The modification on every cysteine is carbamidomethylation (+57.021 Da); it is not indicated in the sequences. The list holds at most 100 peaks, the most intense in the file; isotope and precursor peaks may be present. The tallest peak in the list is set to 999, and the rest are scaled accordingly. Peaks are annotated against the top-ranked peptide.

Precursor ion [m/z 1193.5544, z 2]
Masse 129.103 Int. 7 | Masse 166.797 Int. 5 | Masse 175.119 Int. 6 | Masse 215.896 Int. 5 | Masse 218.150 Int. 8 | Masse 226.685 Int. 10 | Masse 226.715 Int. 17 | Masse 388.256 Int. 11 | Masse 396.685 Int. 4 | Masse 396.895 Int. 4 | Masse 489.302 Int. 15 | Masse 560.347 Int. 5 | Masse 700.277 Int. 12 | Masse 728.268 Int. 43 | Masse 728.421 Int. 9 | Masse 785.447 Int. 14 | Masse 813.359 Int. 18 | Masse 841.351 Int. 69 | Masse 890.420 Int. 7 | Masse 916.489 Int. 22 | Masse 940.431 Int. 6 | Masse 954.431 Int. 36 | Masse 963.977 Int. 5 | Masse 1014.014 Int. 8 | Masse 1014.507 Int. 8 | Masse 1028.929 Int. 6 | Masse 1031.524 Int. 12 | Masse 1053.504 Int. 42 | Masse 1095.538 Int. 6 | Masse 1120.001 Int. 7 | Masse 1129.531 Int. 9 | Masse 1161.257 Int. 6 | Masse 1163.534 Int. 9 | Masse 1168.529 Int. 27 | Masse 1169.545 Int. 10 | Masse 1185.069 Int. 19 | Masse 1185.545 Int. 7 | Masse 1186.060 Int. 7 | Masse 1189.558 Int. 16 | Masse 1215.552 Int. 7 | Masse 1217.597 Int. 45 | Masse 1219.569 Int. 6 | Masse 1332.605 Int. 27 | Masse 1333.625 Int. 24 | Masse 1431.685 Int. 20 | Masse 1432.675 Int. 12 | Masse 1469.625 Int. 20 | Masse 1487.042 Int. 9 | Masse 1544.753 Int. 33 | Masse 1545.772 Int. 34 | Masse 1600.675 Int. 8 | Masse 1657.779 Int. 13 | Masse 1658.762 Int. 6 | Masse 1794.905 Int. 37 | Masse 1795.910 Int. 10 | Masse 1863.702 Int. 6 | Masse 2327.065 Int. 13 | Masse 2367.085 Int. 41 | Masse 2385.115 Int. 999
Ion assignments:
129.103,y1-18
218.150,y2
388.256,y4
489.302,y5
560.347,y6
700.277,a7
728.268,b7
728.421,y8
785.447,y9
813.359,a8
841.351,b8
916.489,y10
954.431,b9
1014.014,y20(2+)
1014.507,y20(2+)+i
1031.524,y11
1053.504,b10
1120.001,b23(2+)
1168.529,b11
1217.597,y13
1332.605,y14
1431.685,y15
1469.625,b14
1544.753,y16
1600.675,b15
1794.905,y18
1795.910,y18+i
2385.115,precursor
Leading candidate: GADDTMHILVDGEDMGPAATGIAK picked at isotope +1 (confidence 0.90)
Elemental formula: C99H161N27O37S2
Explained intensity: 82%
Bonds covered: 16 of 23
Protein match: Neuralized-like protein 4 (NEURL4, Q96JN8)
Residues: 1043-1066
Protein's organism: Homo sapiens
Measured neutral mass: 2385.094 Da (M+1 peak)

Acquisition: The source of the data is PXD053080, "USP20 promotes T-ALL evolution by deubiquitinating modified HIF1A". The sample analysed here came from Homo sapiens. The sample: material: cell lysate immunoprecipitate; genotype: USP20-Flag overexpression; treatment: anti-Flag (USP20-Flag) pull-down. Proteolysis was carried out with trypsin. Instrument: Orbitrap Exploris 480. Fragments with a clear isotope pattern were recalculated as singly charged ions.